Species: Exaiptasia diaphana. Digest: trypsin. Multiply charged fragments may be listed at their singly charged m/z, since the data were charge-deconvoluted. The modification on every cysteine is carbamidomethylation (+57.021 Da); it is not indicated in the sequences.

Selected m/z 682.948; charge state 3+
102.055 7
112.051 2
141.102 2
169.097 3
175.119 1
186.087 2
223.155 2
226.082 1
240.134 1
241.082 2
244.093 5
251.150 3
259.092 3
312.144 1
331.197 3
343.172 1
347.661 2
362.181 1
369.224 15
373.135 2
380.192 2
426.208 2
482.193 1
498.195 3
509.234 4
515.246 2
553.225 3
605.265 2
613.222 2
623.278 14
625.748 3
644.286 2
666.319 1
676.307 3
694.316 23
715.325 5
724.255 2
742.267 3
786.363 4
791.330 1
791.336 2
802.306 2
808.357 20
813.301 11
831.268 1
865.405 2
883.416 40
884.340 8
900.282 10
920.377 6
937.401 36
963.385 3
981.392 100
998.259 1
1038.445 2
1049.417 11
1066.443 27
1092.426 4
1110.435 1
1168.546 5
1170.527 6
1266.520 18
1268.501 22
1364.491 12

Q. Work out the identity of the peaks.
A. 331.197 = y3, 498.195 = y4, 613.222 = y5, 742.267 = y6, 813.301 = y7, 884.340 = y8, 981.392 = y9, 1110.435 = y10, 251.150 = b2, 380.192 = b3, 509.234 = b4, 623.278 = b5, 312.144 = b5++, 694.316 = b6, 347.661 = b6++, 808.357 = b7, 937.401 = b8, 1066.443 = b9, 515.246 = y5-H3PO4, 644.286 = y6-H3PO4, 724.255 = y6-H2O, 715.325 = y7-H3PO4, 786.363 = y8-H3PO4, 883.416 = y9-H3PO4, 963.385 = y9-H2O, 482.193 = y9-H2O++, 1092.426 = y10-H2O, 362.181 = b3-H2O, 605.265 = b5-H2O, 676.307 = b6-H2O, 791.330 = b7-NH3, 920.377 = b8-NH3, 1049.417 = b9-NH3, 223.155 = a2, 666.319 = a6, 1038.445 = a9, 141.102 = internal-PA-CO, 169.097 = internal-PA, 186.087 = internal-NA, 226.082 = internal-EN-H2O, 240.134 = internal-PAA, 241.082 = internal-EE-H2O, 244.093 = internal-EN, 259.092 = internal-EE, 373.135 = internal-EEN, 102.055 = E immonium

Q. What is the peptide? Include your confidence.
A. HIEENANEEPAAEDS[+79.9663]PSK
Reliability: 0.95

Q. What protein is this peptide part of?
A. Uncharacterized protein (A0A913X9C8), residues 43 to 60.